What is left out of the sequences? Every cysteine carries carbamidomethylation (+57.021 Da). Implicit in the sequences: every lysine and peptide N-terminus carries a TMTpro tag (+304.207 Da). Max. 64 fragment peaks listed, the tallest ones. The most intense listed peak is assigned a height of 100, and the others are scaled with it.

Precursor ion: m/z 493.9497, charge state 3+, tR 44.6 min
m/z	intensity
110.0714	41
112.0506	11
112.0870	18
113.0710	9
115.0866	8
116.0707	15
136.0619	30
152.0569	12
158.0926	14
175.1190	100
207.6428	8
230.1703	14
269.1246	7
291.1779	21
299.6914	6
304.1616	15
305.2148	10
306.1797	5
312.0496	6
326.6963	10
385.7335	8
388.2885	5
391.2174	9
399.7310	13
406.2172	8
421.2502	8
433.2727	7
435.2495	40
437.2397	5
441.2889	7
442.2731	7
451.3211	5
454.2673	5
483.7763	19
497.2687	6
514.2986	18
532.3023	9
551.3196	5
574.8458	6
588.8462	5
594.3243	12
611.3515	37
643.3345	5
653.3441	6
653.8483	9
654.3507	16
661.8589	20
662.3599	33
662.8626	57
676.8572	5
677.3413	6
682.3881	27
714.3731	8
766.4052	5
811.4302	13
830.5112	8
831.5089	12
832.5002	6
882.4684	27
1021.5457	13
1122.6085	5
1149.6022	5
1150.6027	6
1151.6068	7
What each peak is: y1 175.1190, y2 304.1616, y4 514.2986, y5 611.3515, y5²⁺ 306.1797, y6 682.3881, y7 811.4302, y7²⁺ 406.2172, y8 882.4684, b1 442.2731, b2²⁺ 299.6914, b4²⁺ 399.7310, b5²⁺ 435.2495, b6²⁺ 483.7763, b7²⁺ 532.3023, b8²⁺ 588.8462, y1-NH3 158.0926, y4-NH3 497.2687, y5-NH3 594.3243, y9-NH3 1021.5457, b2-NH3²⁺ 291.1779, b3-NH3²⁺ 326.6963, b4-NH3²⁺ 391.2174, internal PPLE 437.2397, imm(H) 110.0714, imm(R-NH3) 112.0870, intact tag 305.2148
Ranking: {"HRAEAPPLER": "99%"}
Modified residues: only the fixed ones
Elemental formula: C58[13C]7H107N19[15N]2O18
Mass error: -0.4 ppm
Bond coverage: 9 of 9
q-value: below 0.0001
Observed mass: 1478.827 Da

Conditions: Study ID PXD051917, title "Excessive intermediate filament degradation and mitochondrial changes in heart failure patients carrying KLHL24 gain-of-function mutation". The sample was prepared from Homo sapiens. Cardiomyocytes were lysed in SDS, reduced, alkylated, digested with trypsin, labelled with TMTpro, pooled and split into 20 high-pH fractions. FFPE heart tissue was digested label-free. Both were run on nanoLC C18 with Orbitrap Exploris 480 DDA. Proteins were digested with trypsin. Instrument = Orbitrap Exploris 480; fragmentation = HCD.